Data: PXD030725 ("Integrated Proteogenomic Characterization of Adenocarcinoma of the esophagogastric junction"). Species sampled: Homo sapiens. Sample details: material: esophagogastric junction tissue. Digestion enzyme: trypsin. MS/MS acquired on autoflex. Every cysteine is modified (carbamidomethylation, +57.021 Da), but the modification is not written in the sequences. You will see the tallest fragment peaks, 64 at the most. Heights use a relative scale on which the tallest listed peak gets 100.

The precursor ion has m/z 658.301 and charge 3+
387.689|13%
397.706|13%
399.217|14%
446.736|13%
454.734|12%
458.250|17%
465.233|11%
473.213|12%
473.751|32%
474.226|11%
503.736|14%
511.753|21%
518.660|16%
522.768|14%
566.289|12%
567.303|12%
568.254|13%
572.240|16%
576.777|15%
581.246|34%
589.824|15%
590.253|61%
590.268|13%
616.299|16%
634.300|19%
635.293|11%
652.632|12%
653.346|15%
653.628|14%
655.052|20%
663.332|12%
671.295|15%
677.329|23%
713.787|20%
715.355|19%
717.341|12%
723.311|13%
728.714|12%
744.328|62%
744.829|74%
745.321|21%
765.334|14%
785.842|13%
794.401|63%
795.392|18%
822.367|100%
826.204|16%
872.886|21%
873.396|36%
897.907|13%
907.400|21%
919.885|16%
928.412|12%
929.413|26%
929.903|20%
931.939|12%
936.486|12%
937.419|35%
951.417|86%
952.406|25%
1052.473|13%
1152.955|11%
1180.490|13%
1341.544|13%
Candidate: VEEKPPNPMEGMTEEQK
Reliability: confident
Mods: none
Elemental formula: C82H133N21O31S2
Calculated monoisotopic mass: 1971.8918 Da
Explained intensity: 48%
Bonds covered: 8 of 16
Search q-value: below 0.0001
From protein: Chaperone Ric-8A (RIC8A, Q9NPQ8)
Organism: Homo sapiens
Neutral mass: 1971.881 Da
Stretches of unproven order: E3-K4, P5-N7, P8-M9, T13-K17
Fragment ions:
387.689|13% ?
397.706|13% b7^2
399.217|14% ?
446.736|13% ?
454.734|12% ?
458.250|17% ?
465.233|11% ?
473.213|12% ?
473.751|32% ?
474.226|11% ?
503.736|14% ?
511.753|21% b9^2
518.660|16% ?
522.768|14% ?
566.289|12% b5-17
567.303|12% ?
568.254|13% ?
572.240|16% ?
576.777|15% ?
581.246|34% y10-18^2
589.824|15% ?
590.253|61% y10^2
590.268|13% ?
616.299|16% y5-18
634.300|19% y5
635.293|11% ?
652.632|12% p-17^3
653.346|15% ?
653.628|14% ?
655.052|20% ?
663.332|12% b6-17
671.295|15% ?
677.329|23% ?
713.787|20% ?
715.355|19% ?
717.341|12% ?
723.311|13% ?
728.714|12% ?
744.328|62% y13^2
744.829|74% y13^2 isotope
745.321|21% ?
765.334|14% y6
785.842|13% ?
794.401|63% b7
795.392|18% ?
822.367|100% y7
826.204|16% ?
872.886|21% y15^2
873.396|36% ?
897.907|13% ?
907.400|21% ?
919.885|16% ?
928.412|12% y16-18^2
929.413|26% ?
929.903|20% ?
931.939|12% ?
936.486|12% ?
937.419|35% y16^2
951.417|86% y8
952.406|25% ?
1052.473|13% ?
1152.955|11% ?
1180.490|13% ?
1341.544|13% ?